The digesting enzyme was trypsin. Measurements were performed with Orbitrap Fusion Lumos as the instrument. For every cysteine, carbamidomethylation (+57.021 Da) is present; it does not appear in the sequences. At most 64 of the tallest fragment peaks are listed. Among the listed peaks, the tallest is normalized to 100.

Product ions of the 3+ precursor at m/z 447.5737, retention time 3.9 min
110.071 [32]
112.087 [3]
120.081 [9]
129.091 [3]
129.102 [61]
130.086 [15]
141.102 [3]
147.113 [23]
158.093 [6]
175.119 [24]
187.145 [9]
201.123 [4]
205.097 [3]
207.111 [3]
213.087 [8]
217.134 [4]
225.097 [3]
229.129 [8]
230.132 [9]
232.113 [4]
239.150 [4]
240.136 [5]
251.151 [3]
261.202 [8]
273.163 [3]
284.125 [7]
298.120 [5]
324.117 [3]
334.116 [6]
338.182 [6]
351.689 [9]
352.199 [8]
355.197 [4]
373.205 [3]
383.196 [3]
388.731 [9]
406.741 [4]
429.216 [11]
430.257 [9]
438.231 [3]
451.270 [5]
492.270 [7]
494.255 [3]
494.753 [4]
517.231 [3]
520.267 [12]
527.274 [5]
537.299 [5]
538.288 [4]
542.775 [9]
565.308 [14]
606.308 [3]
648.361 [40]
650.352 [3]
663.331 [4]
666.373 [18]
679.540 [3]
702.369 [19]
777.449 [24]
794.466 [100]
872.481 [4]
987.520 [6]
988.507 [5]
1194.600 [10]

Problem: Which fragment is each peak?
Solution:
* 175.119 = y1 +R
* 338.182 = y2 +Y
* 451.270 = y3 +I
* 565.308 = y4 +N
* 702.369 = y5 +H
* 351.689 = y5 2+
* 872.481 = y7 +AV
* 987.520 = y8 +D
* 494.255 = y8 2+
* 542.775 = y9 2+ +P
* 158.093 = y1-NH3
* 1194.600 = y10-H2O
* 239.150 = b2-H2O
* 240.136 = b2-NH3
* 120.081 = b2-H2O 2+
* 284.125 = int PDA
* 383.196 = int PDAV
* 110.071 = immonium H
* 112.087 = immonium R-NH3

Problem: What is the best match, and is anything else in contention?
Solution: KQPDAVHNIYR - confident

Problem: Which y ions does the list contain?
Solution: y1, y2, y3, y4, y5, y7, y8 and y9.